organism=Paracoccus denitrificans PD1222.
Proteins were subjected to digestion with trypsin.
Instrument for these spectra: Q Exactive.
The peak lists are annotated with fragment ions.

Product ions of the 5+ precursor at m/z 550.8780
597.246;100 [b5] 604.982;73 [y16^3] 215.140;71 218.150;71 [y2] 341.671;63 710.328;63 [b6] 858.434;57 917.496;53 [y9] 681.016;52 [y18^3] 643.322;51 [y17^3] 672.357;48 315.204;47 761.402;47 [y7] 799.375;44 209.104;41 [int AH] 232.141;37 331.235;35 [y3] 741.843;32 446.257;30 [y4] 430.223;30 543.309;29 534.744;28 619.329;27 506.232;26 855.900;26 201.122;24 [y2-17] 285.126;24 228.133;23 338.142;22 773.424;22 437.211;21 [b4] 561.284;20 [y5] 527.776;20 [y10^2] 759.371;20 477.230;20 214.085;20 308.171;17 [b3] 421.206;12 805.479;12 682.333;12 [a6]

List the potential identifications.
{"VAHEC[Carbamidomethyl]ILDTRPFQEHGVTVDDIAK": "99%"}
Probable second peptide in the scan: EIWEIDPAK, 2+, precursor 550.79. Ions: y3 at 315.204 | y5 at 543.309 | y6 at 672.357 | y7 at 858.434